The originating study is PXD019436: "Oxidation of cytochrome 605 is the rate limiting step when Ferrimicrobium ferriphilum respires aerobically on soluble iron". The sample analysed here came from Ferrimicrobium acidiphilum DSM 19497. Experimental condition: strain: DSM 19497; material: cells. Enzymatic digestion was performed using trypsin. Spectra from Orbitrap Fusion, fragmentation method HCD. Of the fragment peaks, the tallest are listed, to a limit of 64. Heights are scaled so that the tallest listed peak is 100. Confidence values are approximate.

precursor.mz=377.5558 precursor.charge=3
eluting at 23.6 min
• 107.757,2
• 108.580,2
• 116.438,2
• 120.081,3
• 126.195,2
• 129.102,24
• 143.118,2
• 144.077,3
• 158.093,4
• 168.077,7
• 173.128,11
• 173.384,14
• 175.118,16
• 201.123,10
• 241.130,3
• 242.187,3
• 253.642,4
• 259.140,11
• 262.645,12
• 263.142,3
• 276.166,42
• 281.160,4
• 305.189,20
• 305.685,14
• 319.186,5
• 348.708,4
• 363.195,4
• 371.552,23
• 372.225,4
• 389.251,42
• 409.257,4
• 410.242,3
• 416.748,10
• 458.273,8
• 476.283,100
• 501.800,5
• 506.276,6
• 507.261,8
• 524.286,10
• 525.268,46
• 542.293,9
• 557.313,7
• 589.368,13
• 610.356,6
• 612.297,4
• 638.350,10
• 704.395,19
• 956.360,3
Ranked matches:
1. QGLKDISITR: almost certain
Elemental formula: C48H87N15O16
Calculated monoisotopic mass: 1129.6455 Da
Error: +0.0 ppm
Order not shown by the fragments: G2-L3
Assignments:
  175.12 y1
  276.17 y2
  389.25 y3
  476.28 y4
  589.37 y5
  704.40 y6
  416.75 y7 2+
  501.80 y9 2+
  542.29 b5
  259.14 y2-NH3
  372.23 y3-NH3
  458.27 y4-H2O
  168.08 b2-H2O
  281.16 b3-H2O
  409.26 b4-H2O
  410.24 b4-NH3
  524.29 b5-H2O
  525.27 b5-NH3
  262.65 b5-H2O 2+
  638.35 b6-NH3
  319.19 b6-H2O 2+
  363.20 b7-NH3 2+
  158.09 a2
  371.55 parent-H2O 3+
  173.13 internal-IS-CO
  201.12 internal-IS
  242.19 internal-LK